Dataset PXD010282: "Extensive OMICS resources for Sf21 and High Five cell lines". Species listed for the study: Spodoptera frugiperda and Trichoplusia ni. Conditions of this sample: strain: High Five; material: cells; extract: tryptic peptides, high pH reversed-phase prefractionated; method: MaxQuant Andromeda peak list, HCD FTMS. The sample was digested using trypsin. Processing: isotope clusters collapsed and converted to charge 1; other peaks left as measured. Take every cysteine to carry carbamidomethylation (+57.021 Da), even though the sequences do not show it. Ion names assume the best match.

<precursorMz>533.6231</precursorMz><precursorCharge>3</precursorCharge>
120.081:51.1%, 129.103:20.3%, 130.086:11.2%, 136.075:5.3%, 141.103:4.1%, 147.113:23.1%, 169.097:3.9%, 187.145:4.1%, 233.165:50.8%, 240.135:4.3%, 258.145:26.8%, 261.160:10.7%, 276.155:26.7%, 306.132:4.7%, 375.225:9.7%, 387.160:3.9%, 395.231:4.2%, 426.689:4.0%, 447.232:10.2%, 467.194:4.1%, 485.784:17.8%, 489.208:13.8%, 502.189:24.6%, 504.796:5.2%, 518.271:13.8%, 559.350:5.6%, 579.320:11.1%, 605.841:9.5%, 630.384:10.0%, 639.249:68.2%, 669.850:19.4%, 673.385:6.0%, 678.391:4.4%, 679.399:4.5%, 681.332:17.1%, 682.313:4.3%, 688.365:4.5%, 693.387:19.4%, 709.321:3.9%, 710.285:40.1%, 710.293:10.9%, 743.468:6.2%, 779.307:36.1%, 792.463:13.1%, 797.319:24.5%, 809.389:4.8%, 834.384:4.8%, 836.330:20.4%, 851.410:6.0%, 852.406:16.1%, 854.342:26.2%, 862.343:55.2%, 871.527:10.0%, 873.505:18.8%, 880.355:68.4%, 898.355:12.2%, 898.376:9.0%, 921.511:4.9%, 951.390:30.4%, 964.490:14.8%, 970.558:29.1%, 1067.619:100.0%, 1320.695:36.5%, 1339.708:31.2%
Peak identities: 147.113: y1 | 276.155: y2 | 375.225: y3 | 559.350: y5 | 630.384: y6 | 743.468: y7 | 871.527: y8 | 504.796: y9^2+ | 669.850: y12^2+ | 261.160: b2 | 129.103: y1-H2O | 130.086: y1-NH3 | 258.145: y2-H2O | 1320.695: y12-H2O | 233.165: a2 | 120.081: imm. F
ID: FIESNHQIAALVEK
ID confidence: 0.99
Other possibilities: -
Precursor mass error: +0.7 ppm
Intensity explained: 27%
Cleavages seen: 9 of 13
Neutral mass: 1597.847 Da